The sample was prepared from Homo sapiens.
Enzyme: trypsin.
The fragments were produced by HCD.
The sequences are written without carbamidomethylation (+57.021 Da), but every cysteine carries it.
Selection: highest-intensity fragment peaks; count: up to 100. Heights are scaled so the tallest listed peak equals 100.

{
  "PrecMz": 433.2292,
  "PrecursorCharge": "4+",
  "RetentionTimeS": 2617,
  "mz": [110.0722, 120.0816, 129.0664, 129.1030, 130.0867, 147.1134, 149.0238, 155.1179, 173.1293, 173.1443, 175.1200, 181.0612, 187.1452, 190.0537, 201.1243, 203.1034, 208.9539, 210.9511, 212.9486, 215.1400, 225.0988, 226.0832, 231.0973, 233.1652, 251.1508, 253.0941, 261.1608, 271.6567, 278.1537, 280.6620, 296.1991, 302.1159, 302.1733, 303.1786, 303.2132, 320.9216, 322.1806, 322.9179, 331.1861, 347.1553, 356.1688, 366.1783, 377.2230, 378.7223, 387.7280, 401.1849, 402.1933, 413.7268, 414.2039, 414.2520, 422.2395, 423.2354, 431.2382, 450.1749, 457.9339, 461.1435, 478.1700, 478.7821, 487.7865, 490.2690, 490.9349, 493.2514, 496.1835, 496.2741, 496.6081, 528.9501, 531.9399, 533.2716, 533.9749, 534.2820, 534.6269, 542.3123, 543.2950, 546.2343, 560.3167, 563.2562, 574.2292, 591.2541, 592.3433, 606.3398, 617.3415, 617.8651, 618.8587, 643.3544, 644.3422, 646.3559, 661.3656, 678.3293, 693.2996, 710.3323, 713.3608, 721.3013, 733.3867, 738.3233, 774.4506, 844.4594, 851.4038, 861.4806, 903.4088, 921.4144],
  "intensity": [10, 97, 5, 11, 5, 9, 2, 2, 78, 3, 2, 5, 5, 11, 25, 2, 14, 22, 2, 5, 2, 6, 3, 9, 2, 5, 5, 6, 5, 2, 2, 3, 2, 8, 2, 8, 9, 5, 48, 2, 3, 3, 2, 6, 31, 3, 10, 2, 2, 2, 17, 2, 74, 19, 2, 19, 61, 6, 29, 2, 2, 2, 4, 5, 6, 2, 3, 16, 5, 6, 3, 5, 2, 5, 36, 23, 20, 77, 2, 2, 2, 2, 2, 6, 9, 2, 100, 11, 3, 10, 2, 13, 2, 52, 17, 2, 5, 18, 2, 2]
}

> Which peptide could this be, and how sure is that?
ENDHLFLSLTEQRK - 99%

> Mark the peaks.
immonium H at 110.0722; immonium F at 120.0816; y1-H2O at 129.1030; y1-NH3 at 130.0867; y1 at 147.1134; internal LS-CO at 173.1293; internal LT-CO at 187.1452; internal LS at 201.1243; internal TE-CO at 203.1034; internal LT at 215.1400; internal DH-CO at 225.0988; b2-H2O at 226.0832; internal TE at 231.0973; internal LF-CO at 233.1652; internal HL at 251.1508; internal DH at 253.0941; internal LF at 261.1608; y4-H2O++ at 271.6567; y4++ at 280.6620; internal SLT at 302.1733; y2 at 303.2132; y5-H2O++ at 322.1806; y5++ at 331.1861; internal DHL at 366.1783; y6-H2O++ at 378.7223; y6++ at 387.7280; y3-NH3 at 414.2520; y7-H2O++ at 422.2395; y11+++ at 457.9339; b4-H2O at 478.1700; y8-H2O++ at 478.7821; y8++ at 487.7865; b4 at 496.1835; y12+++ at 496.2741; y12+++ iso1 at 496.6081; y4-NH3 at 543.2950; y4 at 560.3167; b5-H2O at 591.2541; y10++ at 617.8651; y5-H2O at 643.3544; y5-NH3 at 644.3422; y5 at 661.3656; b6-H2O at 738.3233; y6 at 774.4506; y7-NH3 at 844.4594; b7-H2O at 851.4038; y7 at 861.4806

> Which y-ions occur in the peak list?
y1, y2, y4, y5, y6, y7, y8, y10, y11 and y12.

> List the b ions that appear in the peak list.
b4.